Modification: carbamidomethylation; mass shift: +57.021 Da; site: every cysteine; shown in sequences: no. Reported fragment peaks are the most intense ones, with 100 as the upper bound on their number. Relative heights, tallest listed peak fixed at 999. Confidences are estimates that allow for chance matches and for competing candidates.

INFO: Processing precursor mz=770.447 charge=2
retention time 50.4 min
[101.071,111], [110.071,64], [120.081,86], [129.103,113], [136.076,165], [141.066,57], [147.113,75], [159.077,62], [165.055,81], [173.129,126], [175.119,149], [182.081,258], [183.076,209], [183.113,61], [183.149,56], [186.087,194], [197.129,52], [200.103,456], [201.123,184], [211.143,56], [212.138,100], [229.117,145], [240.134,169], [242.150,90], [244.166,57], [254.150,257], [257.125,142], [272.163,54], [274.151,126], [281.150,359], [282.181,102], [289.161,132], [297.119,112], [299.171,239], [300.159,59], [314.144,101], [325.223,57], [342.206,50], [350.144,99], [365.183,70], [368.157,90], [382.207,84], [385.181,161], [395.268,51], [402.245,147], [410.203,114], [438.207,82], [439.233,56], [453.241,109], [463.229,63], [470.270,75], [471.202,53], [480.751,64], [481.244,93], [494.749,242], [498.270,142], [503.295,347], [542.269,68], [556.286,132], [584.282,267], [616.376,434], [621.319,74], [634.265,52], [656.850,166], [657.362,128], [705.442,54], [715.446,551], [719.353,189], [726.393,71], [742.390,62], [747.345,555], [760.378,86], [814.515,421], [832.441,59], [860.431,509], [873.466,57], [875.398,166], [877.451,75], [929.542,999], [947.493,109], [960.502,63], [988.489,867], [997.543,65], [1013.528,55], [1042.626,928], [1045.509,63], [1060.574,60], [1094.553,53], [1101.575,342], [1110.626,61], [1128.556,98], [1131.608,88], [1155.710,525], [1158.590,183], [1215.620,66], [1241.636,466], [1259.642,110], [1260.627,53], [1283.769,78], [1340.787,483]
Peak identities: 101.071 is imm Q, 175.119 is y1, 183.076 is b2-NH3, 200.103 is b2, 257.125 is b3, 289.161 is y2, 299.171 is internal GQL, 314.144 is internal QGQ, 368.157 is b4-NH3, 385.181 is b4, 402.245 is y3, 470.270 is a5, 481.244 is b5-NH3, 498.270 is b5, 503.295 is y4, 616.376 is y5, 715.446 is y6, 814.515 is y7, 929.542 is y8, 1042.626 is y9, 1155.710 is y10, 1283.769 is y11, 1340.787 is y12
Proposed sequence: AQGQLLDVVLTINR
Certainty: 99%
Modifications: none
Bonds covered: 12 of 13
Order not shown by the fragments: A1-Q2

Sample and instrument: Conditions of this sample: run type: standard. Peptides were fragmented with HCD. The sample consists of synthetic peptides.